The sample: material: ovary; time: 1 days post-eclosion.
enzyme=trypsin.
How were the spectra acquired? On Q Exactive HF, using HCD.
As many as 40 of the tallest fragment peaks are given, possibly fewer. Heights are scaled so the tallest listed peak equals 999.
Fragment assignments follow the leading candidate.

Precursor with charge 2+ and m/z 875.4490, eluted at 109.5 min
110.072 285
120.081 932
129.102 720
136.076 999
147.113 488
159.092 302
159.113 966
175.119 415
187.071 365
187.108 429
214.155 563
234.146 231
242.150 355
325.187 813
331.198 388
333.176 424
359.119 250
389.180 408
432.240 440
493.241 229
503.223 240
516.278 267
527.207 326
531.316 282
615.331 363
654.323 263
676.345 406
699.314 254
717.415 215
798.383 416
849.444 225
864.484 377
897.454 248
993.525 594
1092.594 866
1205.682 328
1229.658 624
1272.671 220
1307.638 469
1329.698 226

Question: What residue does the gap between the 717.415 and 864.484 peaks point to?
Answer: With a residue mass of 147.068, phenylalanine (F) matches the gap of 147.069.

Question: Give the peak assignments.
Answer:
147.113  y1 +K
333.176  y3 +GE
531.316  y5 +VV
717.415  y7 +SV
864.484  y8 +F
993.525  y9 +E
1092.594  y10 +V
1205.682  y11 +I
187.108  b2 +SV
129.102  y1-H2O
527.207  b6-H2O
159.113  a2
359.119  int GDGE
120.081  imm. F

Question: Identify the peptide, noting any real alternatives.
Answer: SVGDGEIVEFSVVVGEK - 99%

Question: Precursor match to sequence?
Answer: Expected m/z 875.4489; deviation +0.1 ppm.

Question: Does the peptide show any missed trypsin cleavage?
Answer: No missed cleavages.

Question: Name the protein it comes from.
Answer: Cullin-3 (GEV33_010066, A0A8J6HEJ6), residues 1960 to 1976.

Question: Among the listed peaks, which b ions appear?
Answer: b2.